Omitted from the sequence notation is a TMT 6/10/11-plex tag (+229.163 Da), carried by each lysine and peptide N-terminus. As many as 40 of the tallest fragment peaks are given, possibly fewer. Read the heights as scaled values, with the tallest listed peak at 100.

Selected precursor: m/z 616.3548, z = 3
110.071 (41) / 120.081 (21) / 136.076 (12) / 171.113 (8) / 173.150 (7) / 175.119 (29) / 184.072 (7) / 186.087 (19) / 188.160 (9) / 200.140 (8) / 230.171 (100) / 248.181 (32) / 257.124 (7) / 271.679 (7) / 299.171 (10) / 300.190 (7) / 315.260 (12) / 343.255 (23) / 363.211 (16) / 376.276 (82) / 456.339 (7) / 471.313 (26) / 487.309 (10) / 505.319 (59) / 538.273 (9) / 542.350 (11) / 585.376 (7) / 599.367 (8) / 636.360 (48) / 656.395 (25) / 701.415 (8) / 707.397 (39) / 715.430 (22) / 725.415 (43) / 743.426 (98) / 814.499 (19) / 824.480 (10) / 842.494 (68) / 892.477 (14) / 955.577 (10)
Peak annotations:
376.276: y1 +K
505.319: y2 +E
636.360: y3 +M
707.397: y4 +A
892.477: y6 +GQ
343.255: b1 +L
471.313: b2 +Q
542.350: b3 +A
599.367: b4 +G
656.395: b5 +G
743.426: b6 +S
842.494: b7 +V
955.577: b8 +L
487.309: y2-H2O
725.415: b6-H2O
824.480: b7-H2O
315.260: a1
715.430: a6
814.499: a7
171.113: internal-LG
186.087: internal-GQ
257.124: internal-QAG
299.171: internal-LGQ
300.190: internal-SVL
230.171: whole tag
Candidate: LQAGGSVLGQAMEK - 0.99
Molecular formula: C74[13C]8H141N19[15N]2O24S
Calculated monoisotopic mass: 1846.0388 Da
Precursor error: +2.0 ppm
Intensity explained: 78%
Bonds covered: 12 of 13
Source protein: Lanosterol 14-alpha demethylase (CYP51A1, Q16850)
Residues: 13-26
Protein's organism: Homo sapiens
Specificity: one end was not made by the enzyme

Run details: Organism(s): Homo sapiens. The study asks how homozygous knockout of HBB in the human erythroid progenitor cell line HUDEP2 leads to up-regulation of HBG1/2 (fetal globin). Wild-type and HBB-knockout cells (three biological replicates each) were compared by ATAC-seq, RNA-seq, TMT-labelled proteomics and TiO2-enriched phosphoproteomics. The sample: strain: HUDEP2; material: cells; mixed conditions: wild type and HBB knockout. Peptides were produced with trypsin as the protease. Instrument = LTQ Orbitrap; fragmentation = HCD.